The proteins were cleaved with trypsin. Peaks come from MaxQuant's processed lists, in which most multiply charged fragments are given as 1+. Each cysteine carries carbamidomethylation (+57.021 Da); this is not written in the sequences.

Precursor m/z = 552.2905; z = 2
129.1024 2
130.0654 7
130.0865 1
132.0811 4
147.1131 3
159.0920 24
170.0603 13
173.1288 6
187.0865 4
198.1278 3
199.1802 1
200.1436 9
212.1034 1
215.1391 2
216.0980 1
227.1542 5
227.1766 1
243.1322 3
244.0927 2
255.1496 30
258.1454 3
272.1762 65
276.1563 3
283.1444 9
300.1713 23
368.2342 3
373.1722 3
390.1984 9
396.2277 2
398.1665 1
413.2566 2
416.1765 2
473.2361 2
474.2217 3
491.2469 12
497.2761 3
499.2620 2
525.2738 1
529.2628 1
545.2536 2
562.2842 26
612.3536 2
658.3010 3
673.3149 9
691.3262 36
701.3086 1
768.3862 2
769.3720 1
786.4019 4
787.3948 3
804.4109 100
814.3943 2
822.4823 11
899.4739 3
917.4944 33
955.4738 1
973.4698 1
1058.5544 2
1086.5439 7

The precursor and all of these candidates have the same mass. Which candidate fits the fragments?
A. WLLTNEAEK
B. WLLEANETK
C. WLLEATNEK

WLLEATNEK, listed as C. b and y ions with a match: 7 for A, 8 for B and 10 for C.

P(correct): 0.99
Fragment annotation: {"804.41": "y7", "272.18": "a2", "691.33": "y6", "917.49": "y8", "562.28": "y5", "159.09": "immonium W", "300.17": "b2", "491.25": "y4", "673.31": "y6-H2O", "390.20": "y3", "786.40": "y7-H2O", "373.17": "y3-NH3", "276.16": "y2", "258.15": "y2-H2O", "147.11": "y1", "243.13": "internal-LE", "474.22": "y4-NH3", "129.10": "y1-H2O", "416.18": "internal-EATN", "244.09": "internal-NE", "545.25": "y5-NH3", "215.14": "internal-LE-CO", "413.26": "b3", "473.24": "y4-H2O", "130.09": "y1-NH3", "216.10": "internal-TN", "199.18": "internal-LL-CO", "227.18": "internal-LL"}